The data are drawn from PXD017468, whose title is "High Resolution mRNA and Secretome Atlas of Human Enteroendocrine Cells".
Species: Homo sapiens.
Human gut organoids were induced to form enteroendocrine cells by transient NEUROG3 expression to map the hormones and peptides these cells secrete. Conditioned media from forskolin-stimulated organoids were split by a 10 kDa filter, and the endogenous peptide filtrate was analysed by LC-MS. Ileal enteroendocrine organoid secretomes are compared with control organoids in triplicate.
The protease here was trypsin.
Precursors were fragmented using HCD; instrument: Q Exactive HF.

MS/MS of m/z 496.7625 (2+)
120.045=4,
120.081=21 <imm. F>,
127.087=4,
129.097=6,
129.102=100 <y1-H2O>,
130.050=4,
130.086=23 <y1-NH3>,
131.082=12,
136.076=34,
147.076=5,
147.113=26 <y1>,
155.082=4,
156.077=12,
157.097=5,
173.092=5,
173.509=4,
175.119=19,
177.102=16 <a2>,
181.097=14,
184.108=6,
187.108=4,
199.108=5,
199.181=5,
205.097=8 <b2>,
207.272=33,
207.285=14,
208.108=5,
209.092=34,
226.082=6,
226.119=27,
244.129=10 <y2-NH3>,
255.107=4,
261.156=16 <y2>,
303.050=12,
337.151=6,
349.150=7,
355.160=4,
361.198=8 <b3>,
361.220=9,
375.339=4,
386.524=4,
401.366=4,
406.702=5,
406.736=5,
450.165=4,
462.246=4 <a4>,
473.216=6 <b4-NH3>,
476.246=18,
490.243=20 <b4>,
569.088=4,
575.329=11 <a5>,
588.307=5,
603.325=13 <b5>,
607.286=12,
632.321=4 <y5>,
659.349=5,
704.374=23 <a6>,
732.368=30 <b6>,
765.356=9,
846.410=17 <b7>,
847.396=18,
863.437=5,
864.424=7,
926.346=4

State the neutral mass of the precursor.
991.510 Da, the result of (m/z minus 1.00728) times 2.

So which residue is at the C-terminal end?
K (lysine).

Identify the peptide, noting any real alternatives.
GFREIENK
Match probability: 99%

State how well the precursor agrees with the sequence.
Calculated m/z: 496.7616; error: +1.8 ppm.

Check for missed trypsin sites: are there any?
1 missed: after R3.

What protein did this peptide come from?
Polymeric immunoglobulin receptor (PIGR, P01833), residues 590 to 597.